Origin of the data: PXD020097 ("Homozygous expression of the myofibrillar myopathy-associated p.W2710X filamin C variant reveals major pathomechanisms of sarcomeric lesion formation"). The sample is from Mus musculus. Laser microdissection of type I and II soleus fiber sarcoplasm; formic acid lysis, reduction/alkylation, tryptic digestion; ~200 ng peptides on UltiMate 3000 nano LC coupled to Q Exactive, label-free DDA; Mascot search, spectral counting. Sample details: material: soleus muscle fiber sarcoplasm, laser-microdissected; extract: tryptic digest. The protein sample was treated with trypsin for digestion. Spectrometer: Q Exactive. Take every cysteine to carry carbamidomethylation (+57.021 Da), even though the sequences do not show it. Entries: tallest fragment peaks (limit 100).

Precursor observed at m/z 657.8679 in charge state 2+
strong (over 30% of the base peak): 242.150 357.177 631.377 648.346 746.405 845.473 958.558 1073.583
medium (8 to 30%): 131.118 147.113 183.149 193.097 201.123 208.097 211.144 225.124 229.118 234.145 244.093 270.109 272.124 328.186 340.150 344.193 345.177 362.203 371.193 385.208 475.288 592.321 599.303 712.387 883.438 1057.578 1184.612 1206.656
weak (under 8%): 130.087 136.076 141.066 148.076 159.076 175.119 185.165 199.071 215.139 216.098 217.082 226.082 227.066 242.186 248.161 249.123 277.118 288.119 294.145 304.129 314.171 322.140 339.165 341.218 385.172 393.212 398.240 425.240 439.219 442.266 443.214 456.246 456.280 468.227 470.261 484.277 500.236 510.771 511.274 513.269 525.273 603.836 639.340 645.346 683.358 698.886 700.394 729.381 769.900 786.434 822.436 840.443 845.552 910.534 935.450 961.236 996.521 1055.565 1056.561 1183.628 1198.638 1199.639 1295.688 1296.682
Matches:
  LQDLVDK[+27.9949]LQSK: highly likely, 90%
PTMs: formylation on K7
Chemical formula: C57H99N15O20
Precursor error: +1.6 ppm
Share of listed intensity explained: 67%
Backbone bonds with an ion: 9 of 10
Protein match: Myosin-1 (Myh1, Q5SX40)
Protein positions: 1871-1881
Taxon: Mus musculus
Neutral mass: 1313.721 Da
Order not shown by the fragments: L1-Q2
Explained peaks: 130.087 y1-NH3 | 147.113 y1 | 201.123 DL-CO internal | 216.098 QS internal | 225.124 b2-NH3 | 229.118 DL internal | 234.145 y2 | 242.150 b2 | 244.093 QD internal | 272.124 DK[+27.9949] internal | 328.186 DLV internal | 339.165 b3-H2O | 340.150 b3-NH3 | 344.193 y3-H2O | 345.177 y3-NH3 | 357.177 b3 | 362.203 y3 | 371.193 VDK[+27.9949] internal | 385.208 DK[+27.9949]L internal | 398.240 K[+27.9949]LQ internal | 442.266 a4 | 443.214 DLVD internal | 456.246 QDLV internal | 470.261 b4 | 475.288 y4 | 484.277 LVDK[+27.9949] internal | 513.269 DK[+27.9949]LQ internal | 592.321 y10-H2O++ | 631.377 y5 | 729.381 y6-NH3 | 746.405 y6 | 822.436 b7-H2O | 840.443 b7 | 845.473 y7 | 958.558 y8 | 1055.565 y9-H2O | 1056.561 y9-NH3 | 1073.583 y9 | 1183.628 y10-H2O | 1184.612 y10-NH3